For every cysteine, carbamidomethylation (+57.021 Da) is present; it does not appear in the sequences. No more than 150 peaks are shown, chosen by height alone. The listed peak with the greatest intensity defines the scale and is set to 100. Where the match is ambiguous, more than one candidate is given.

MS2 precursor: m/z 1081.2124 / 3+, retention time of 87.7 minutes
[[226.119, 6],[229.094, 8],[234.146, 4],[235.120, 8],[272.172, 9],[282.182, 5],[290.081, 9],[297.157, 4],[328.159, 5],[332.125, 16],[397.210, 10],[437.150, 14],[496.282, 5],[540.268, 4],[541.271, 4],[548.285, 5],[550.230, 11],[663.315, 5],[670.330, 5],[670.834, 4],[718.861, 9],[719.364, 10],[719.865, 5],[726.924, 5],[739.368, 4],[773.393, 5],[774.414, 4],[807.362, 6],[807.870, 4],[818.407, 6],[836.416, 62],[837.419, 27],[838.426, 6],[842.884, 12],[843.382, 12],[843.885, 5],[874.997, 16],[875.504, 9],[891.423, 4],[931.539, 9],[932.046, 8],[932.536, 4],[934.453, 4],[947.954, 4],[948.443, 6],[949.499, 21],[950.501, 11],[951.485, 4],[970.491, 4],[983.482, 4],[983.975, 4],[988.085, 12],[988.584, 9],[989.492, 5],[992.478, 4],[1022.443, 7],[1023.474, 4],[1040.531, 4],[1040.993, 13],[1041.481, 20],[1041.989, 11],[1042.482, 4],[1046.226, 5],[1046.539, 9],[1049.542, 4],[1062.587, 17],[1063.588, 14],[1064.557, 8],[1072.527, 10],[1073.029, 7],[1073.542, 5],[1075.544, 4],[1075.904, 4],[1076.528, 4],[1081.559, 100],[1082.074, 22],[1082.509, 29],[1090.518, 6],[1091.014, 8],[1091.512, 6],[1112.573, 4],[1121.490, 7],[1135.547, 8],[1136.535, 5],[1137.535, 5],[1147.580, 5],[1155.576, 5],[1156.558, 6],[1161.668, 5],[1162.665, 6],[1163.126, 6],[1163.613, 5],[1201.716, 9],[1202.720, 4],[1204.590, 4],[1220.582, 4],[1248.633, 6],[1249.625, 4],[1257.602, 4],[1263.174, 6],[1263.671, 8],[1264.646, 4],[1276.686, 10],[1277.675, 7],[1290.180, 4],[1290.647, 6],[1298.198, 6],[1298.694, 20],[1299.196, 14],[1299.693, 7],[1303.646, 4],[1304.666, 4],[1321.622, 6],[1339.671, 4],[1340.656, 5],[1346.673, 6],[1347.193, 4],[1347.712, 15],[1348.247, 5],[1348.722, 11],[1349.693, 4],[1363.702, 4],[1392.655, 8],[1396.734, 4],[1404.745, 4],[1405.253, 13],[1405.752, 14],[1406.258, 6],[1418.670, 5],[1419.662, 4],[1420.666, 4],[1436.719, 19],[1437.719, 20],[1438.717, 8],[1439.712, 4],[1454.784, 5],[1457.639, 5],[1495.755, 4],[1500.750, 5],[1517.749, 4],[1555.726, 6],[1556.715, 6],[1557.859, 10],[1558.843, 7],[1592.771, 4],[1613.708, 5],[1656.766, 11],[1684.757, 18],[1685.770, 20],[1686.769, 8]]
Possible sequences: unknown
Precursor neutral mass: 3240.615 Da

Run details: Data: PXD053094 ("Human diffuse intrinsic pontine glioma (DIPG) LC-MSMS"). Sample organism: Homo sapiens. Sample details: material: anti-Flag immunoprecipitate from whole-cell lysate; extract: Flag affinity pull-down, SDS-PAGE gel bands. Protein cleavage by trypsin. Recorded with HCD fragmentation (instrument: Q Exactive HF).